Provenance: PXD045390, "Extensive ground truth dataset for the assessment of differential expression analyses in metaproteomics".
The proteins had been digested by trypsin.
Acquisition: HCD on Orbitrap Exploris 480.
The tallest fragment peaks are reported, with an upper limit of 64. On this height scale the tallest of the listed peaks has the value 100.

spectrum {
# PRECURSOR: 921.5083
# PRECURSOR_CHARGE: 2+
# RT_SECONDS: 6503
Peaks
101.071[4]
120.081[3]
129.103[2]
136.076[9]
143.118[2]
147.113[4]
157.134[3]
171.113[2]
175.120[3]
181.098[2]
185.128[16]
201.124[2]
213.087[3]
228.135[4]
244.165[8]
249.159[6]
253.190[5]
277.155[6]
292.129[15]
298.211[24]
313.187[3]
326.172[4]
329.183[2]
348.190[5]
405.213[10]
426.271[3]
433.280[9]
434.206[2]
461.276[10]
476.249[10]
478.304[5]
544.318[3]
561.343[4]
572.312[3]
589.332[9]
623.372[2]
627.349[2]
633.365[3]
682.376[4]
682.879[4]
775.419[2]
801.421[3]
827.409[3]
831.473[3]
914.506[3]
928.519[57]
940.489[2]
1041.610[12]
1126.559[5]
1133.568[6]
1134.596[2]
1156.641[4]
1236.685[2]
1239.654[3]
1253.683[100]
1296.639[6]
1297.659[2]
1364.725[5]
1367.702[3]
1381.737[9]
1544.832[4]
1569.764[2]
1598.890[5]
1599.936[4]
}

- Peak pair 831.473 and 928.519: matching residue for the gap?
  The distance between the peaks is 97.046, which fits the residue mass of proline (P), 97.053.

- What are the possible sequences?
  LALYQPDIPGNTGTILR
How sure: 99%

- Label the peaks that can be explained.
  101.071 = Q immonium, 136.076 = Y immonium, 157.134 = a2, 175.120 = y1, 185.128 = b2, 213.087 = internal-PD, 249.159 = internal-LY-CO, 277.155 = internal-LY, 292.129 = internal-YQ, 298.211 = b3, 326.172 = internal-PDI, 348.190 = internal-ALY, 405.213 = internal-LYQ, 433.280 = a4, 461.276 = b4, 476.249 = internal-ALYQ, 561.343 = a5, 572.312 = b5-NH3, 589.332 = b5, 627.349 = y12 2+, 682.376 = y13-H2O 2+, 682.879 = y13-H2O 2+ isotope, 801.421 = b7, 831.473 = y8, 914.506 = b8, 928.519 = y9, 1041.610 = y10, 1156.641 = y11, 1253.683 = y12, 1364.725 = y13-NH3, 1381.737 = y13, 1544.832 = y14

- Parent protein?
  tRNA (cytidine(34)-2'-O)-methyltransferase (trmL, Q1MDJ8, Rhizobium johnstonii), residues 6 to 22 (shared; other genes: 1).

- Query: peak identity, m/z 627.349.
  m/z 627.349 represents y12 2+, namely the last 12 residues (PDIPGNTGTILR), charge 2+.

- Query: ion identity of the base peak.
  Ion y12 is the peak at m/z 1253.683: the last 12 residues (PDIPGNTGTILR), charge 1+.

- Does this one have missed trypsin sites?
  There are none.